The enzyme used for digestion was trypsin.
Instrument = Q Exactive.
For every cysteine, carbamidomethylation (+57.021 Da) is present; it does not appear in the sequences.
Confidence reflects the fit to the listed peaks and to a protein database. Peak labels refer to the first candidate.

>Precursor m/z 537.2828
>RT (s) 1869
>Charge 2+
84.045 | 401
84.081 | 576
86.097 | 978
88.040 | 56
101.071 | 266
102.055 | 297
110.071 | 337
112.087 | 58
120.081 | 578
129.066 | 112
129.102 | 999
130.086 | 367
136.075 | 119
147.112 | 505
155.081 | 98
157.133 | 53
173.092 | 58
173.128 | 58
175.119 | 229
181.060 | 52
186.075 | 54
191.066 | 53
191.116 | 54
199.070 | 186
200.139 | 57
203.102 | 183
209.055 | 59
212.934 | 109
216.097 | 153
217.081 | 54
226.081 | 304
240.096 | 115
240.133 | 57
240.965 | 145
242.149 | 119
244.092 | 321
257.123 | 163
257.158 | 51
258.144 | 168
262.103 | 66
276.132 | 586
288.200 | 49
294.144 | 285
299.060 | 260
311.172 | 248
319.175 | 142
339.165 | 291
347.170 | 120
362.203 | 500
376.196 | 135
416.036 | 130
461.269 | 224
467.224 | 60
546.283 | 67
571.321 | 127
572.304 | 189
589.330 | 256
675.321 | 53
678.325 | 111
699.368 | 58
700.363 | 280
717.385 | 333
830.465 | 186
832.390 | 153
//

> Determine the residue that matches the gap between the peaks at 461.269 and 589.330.
The separation is 128.061, consistent with glutamine (Q) at residue mass 128.059.

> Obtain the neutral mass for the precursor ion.
Neutral mass = 2 × (m/z − 1.00728) = 1072.551 Da.

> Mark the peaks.
147.112 y1+ | 362.203 y3+ | 461.269 y4+ | 589.330 y5+ | 717.385 y6+ | 830.465 y7+ | 244.092 b2+ | 129.102 y1-H2O+ | 130.086 y1-NH3+ | 257.158 y2-H2O+ | 258.144 y2-NH3+ | 571.321 y5-H2O+ | 572.304 y5-NH3+ | 699.368 y6-H2O+ | 700.363 y6-NH3+ | 226.081 b2-H2O+ | 339.165 b3-H2O+ | 467.224 b4-H2O+ | 102.055 a1+ | 216.097 a2+ | 242.149 internal IQ | 257.123 internal QQ | 84.045 imm(E-H2O) | 84.081 imm(K-NH3) | 86.097 imm(L/I) | 101.071 imm(Q)

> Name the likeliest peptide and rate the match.
ENIQQVSQK
Est. probability: 0.99

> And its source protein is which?
Oxidation resistance protein 1 (OXR1, A0A5F7ZXG1, Macaca mulatta), residues 520 to 528; number of other genes with the same peptide: 1.

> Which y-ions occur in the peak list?
y1, y3, y4, y5, y6 and y7.

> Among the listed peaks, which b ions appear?
b2.

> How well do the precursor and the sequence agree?
Compared with the calculated m/z (537.2829), the error amounts to -0.2 ppm.